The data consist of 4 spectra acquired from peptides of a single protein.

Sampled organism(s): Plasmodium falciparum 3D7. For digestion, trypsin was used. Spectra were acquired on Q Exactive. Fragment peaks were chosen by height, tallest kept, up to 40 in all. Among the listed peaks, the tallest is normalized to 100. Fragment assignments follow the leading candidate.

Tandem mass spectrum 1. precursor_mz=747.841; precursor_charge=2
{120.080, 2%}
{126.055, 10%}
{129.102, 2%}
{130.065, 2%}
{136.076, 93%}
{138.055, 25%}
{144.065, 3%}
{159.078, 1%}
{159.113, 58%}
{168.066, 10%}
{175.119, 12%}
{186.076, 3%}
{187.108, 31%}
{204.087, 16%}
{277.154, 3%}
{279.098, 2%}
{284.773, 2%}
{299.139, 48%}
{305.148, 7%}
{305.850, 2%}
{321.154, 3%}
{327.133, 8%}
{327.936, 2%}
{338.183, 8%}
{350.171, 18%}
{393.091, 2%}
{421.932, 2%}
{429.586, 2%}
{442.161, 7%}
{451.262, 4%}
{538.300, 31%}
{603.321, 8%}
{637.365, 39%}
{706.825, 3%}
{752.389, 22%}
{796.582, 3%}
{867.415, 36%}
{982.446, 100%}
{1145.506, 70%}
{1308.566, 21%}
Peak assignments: 136.076 [Imm-Y]; 159.113 [a2]; 175.119 [y1]; 187.108 [b2]; 277.154 [internal LY]; 279.098 [internal YD]; 299.139 [internal YY-28]; 321.154 [y2-17]; 327.133 [internal YY]; 338.183 [y2]; 350.171 [b3]; 442.161 [internal YYD]; 451.262 [y3]; 538.300 [y4]; 637.365 [y5]; 752.389 [y6]; 867.415 [y7]; 982.446 [y8]; 1145.506 [y9]; 1308.566 [y10]
Match: SVYYDDDVSLYR (confidence 0.99)

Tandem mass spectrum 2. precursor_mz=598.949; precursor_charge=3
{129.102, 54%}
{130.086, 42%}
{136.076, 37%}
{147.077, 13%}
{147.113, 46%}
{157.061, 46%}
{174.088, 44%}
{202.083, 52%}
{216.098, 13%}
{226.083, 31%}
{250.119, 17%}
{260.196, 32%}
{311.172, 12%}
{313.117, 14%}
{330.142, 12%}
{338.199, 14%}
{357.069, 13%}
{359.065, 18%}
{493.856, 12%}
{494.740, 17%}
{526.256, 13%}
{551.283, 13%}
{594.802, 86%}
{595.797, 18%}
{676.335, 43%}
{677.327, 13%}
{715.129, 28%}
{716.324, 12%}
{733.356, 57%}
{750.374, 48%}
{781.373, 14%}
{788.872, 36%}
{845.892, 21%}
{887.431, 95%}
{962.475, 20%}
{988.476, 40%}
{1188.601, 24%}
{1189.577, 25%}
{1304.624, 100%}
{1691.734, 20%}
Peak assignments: 129.102 [y1-18]; 130.086 [y1-17]; 136.076 [Imm-Y]; 147.113 [y1]; 174.088 [a2]; 202.083 [b2]; 216.098 [internal SQ]; 260.196 [y2]; 313.117 [b3-17]; 330.142 [b3]; 494.740 [y8^2+]; 551.283 [y9^2+]; 594.802 [y10^2+]; 676.335 [y11^2+]; 733.356 [y12^2+]; 750.374 [y6]; 788.872 [y13-17^2+]; 887.431 [y7]; 988.476 [y8]; 1188.601 [y10]
Match: NSQNYSLTHTEEMIK (confidence 0.99)

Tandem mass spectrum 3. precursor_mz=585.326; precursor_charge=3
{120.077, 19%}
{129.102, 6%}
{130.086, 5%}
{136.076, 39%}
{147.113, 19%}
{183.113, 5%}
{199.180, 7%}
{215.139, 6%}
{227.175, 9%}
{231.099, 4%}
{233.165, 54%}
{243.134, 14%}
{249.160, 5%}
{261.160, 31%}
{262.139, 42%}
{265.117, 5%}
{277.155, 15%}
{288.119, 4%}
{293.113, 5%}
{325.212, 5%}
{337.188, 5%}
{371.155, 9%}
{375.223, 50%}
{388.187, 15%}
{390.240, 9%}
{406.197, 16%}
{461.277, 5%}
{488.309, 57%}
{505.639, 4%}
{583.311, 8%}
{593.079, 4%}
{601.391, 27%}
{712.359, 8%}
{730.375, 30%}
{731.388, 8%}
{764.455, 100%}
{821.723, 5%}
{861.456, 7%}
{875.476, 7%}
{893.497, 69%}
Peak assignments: 129.102 [y1-18]; 130.086 [y1-17]; 136.076 [Imm-Y]; 147.113 [y1]; 199.180 [internal LL-28]; 215.139 [internal TL]; 227.175 [internal LL]; 231.099 [internal TE]; 233.165 [a2]; 243.134 [internal LE]; 249.160 [internal YL-28]; 261.160 [b2]; 262.139 [y2]; 265.117 [internal EY-28]; 277.155 [internal YL]; 288.119 [internal TEG]; 293.113 [internal EY]; 375.223 [y3]; 388.187 [internal LEY-18]; 390.240 [internal YLL]; 406.197 [internal LEY]; 461.277 [b4]; 488.309 [y4]; 601.391 [y5]; 730.375 [b7-18]; 764.455 [y6]; 875.476 [y7-18]; 893.497 [y7]
Match: LFVTEGTLEYLLLDK (confidence 0.99)

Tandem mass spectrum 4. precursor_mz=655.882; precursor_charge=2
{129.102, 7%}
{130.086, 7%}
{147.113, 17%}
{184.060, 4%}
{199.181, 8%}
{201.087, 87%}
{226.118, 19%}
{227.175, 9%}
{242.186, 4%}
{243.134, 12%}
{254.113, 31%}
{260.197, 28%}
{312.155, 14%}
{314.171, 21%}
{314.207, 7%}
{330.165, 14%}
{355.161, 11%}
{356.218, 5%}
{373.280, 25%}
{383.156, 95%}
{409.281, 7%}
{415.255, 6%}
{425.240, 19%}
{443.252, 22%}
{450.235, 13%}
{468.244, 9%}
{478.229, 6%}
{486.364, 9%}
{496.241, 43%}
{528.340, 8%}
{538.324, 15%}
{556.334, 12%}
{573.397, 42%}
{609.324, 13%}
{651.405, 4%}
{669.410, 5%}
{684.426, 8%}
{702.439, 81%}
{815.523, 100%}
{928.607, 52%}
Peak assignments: 129.102 [y1-18]; 130.086 [y1-17]; 147.113 [y1]; 199.181 [internal LL-28]; 201.087 [internal AE]; 226.118 [a3]; 227.175 [internal LL]; 242.186 [y2-18]; 243.134 [internal EL]; 254.113 [b3]; 260.197 [y2]; 312.155 [internal LES-18]; 314.171 [internal AEL]; 314.207 [internal SII]; 330.165 [internal LES]; 355.161 [a4]; 356.218 [internal ELL]; 373.280 [y3]; 383.156 [b4]; 443.252 [internal LLES]; 468.244 [a5]; 478.229 [b5-18]; 486.364 [y4]; 496.241 [b5]; 556.334 [y10-17^2+]; 573.397 [y5]; 609.324 [b6]; 684.426 [y6-18]; 702.439 [y6]; 815.523 [y7]; 928.607 [y8]
Match: [-17.0265]-QAAELLESIILK (confidence 0.99)

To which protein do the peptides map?
High molecular weight rhoptry protein 2 (RhopH2, C0H571).

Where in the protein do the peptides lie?
NSQNYSLTHTEEMIK (803-817), SVYYDDDVSLYR (834-845), QAAELLESIILK (953-964), LFVTEGTLEYLLLDK (1193-1207).

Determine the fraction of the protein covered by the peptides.
Coverage 4% (54/1378 residues).